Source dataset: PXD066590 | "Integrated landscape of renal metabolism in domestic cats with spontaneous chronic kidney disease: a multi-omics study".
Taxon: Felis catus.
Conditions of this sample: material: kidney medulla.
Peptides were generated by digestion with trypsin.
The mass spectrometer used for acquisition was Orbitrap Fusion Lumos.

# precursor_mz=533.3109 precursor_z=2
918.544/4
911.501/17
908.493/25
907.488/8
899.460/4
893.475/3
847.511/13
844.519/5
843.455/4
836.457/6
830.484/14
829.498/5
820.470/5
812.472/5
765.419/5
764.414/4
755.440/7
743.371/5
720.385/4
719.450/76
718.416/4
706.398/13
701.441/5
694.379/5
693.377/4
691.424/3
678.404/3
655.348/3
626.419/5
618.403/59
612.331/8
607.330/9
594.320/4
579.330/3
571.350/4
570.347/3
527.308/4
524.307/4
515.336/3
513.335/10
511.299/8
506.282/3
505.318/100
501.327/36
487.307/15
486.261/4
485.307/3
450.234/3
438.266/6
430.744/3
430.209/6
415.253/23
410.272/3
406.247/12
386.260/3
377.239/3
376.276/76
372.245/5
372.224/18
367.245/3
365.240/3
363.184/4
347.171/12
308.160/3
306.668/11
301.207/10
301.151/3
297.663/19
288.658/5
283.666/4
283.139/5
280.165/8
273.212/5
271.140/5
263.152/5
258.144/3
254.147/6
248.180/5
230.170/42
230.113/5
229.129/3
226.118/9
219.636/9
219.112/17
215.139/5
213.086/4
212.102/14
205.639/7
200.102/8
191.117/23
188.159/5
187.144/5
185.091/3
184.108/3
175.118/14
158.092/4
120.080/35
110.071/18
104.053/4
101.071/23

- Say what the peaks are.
  505.318 y2; 376.276 y1; 719.450 y4; 618.403 y3; 230.170 tag ion; 120.080 imm. F; 415.253 y5-H2O++; 101.071 imm. Q; 191.117 a2; 219.112 b2; 487.307 y2-H2O; 830.484 y5-NH3; 212.102 int. QT-H2O; 847.511 y5; 347.171 b3; 200.102 int. AQ; 430.209 b4-H2O; 187.144 int. TL-CO; 283.139 int. AQT-H2O; 701.441 y4-H2O; 829.498 y5-H2O; 215.139 int. TL; 230.113 int. QT; 524.307 precursor-H2O++; 918.544 y6; 301.151 int. AQT

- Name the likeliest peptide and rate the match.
  #1 FAQTLEK[TMT6plex]: confident

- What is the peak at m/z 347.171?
  The signal at m/z 347.171 is annotated b3: the first 3 residues (FAQ), charge 1+.

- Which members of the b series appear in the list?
  b2 and b3.

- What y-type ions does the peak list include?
  y1, y2, y3, y4, y5 and y6.